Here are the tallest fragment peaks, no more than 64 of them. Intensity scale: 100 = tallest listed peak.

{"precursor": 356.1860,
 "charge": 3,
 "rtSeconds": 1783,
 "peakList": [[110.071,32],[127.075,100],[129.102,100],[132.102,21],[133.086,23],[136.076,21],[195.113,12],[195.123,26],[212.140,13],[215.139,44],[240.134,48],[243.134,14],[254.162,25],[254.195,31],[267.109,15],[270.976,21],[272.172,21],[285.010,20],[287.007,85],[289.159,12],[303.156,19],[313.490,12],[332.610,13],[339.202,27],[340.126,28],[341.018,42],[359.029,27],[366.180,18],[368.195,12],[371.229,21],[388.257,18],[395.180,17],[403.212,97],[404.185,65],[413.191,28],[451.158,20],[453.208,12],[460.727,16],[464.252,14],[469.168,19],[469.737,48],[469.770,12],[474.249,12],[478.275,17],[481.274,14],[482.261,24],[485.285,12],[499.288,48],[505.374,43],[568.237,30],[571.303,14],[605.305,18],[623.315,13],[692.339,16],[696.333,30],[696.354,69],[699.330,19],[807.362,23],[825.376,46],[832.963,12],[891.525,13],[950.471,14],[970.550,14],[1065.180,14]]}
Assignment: KEIM[Oxidation]SSEKV - long shot; KEISM[Oxidation]SDLK - long shot
The fragments do not clearly separate these candidates.
Observed mass: 1065.536 Da
Annotation (top candidate):
mz,ion
696.33,y6
469.74,y8^2
313.49,y8^3
605.31,b5
303.16,b5^2
692.34,b6
460.73,y8-18^2

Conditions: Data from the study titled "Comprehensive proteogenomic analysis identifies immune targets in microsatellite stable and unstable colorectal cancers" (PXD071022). The sample derives from Homo sapiens. Experimental condition: material: primary tumor tissue (large intestine); clinical group: colorectal adenocarcinoma; extract: HLA class I peptides (W6/32 immunoprecipitation). Digestion enzyme: none used. The mass spectrometer used for acquisition was Orbitrap Ascend.